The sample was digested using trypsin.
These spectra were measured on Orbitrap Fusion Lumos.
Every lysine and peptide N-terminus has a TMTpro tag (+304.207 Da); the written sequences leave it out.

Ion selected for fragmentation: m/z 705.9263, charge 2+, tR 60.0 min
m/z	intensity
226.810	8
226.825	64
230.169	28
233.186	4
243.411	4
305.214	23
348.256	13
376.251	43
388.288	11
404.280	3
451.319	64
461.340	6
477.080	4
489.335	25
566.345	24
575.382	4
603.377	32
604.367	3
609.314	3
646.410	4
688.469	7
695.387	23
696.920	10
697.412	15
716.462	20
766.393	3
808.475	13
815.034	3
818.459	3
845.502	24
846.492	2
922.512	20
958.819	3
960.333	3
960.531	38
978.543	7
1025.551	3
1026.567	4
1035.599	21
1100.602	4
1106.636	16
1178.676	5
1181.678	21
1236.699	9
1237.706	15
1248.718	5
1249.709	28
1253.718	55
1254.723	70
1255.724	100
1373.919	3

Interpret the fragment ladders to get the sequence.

Precursor m/z 705.9263, charge 2+, neutral mass 1409.838 Da.

y ladder from the C-terminus, baseline water + proton = 19.018:
y1 451.319: +432.301 = K(+304.21)
y2 566.345: +115.026 = D
y3 695.387: +129.042 = tentatively E
y4 808.475: +113.088 = L/I
y5 922.512: +114.037 = N
y6 1035.599: +113.087 = L/I
Remaining mass between the last y ion and MH+: 375.25 = A with the terminal +304.21

The b ions, taken from the N-terminus, build up from a proton (1.007):
b1 376.251: +375.244 = A with the terminal +304.21
b2 489.335: +113.084 = L/I
b3 603.377: +114.042 = N
b4 716.462: +113.085 = L/I
b5 845.502: +129.040 = tentatively E
b6 960.531: +115.029 = D
How far from the last b ion to MH+ minus water? 432.30 = K(+304.21)

That gives ALNL(129.040 Da)DK; these steps do not settle the rest. Any L could be I.

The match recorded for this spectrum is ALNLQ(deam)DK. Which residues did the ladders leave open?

Gap 129.040 -> Q(deam) (129.043)
The peptide's calculated mass is 1409.838 Da.

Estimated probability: 99%
Annotated peaks:
305.214: whole tag
348.256: a1+
376.251: b1+
451.319: y1+
461.340: a2+
489.335: b2+
566.345: y2+
575.382: a3+
603.377: b3+
688.469: a4+
695.387: y3+
696.920: p-H2O++
697.412: p-NH3++
716.462: b4+
808.475: y4+
845.502: b5+
922.512: y5+
960.531: b6+
1035.599: y6+